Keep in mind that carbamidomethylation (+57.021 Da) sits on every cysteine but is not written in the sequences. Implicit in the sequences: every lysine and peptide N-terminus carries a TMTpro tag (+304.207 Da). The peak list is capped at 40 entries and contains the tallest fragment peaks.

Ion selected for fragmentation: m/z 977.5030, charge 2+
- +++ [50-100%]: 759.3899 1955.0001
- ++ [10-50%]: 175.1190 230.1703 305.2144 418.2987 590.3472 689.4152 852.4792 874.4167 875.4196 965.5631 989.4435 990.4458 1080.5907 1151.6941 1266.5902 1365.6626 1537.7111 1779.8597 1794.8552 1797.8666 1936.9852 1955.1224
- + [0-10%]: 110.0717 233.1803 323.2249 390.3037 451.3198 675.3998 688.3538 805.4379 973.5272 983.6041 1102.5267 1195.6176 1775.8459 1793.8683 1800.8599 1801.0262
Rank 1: LGDVYIN(+0.98)DAFGTAHR [very high, 99%]
Formula: C81[13C]7H133N21[15N]2O27 | Calculated mass: 1952.9917 Da | Precursor mass error: -0.1 ppm | Share of listed intensity explained: 43% | Bond coverage: 9 of 14 | Observed mass: 1952.991 Da | Stretches of unproven order: G2-D3, F10-H14
Identified fragments:
759.3899	y(7)
590.3472	b(3)
874.4167	y(8)
175.1190	y(1)
418.2987	b(1)
852.4792	b(5)
305.2144	intact tag
989.4435	y(9)
1080.5907	b(7)
689.4152	b(4)
965.5631	b(6)
390.3037	a(1)
1195.6176	b(8)
1102.5267	y(10)
110.0717	Imm-H
688.3538	y(6)

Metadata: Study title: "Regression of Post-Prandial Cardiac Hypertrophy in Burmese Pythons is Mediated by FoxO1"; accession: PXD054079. The biological material was derived from Python bivittatus. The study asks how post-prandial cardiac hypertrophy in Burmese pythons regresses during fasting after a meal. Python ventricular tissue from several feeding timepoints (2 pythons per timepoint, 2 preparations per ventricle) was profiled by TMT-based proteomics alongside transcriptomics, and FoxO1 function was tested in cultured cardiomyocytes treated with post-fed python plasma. Experimental condition: material: heart ventricle tissue; mixed: pooled feeding timepoints (TMT multiplex). Peptides were generated by digestion with trypsin. The peptides were measured on Q Exactive HF-X. Where isotope peaks gave a fragment's charge, it was converted to its singly charged m/z.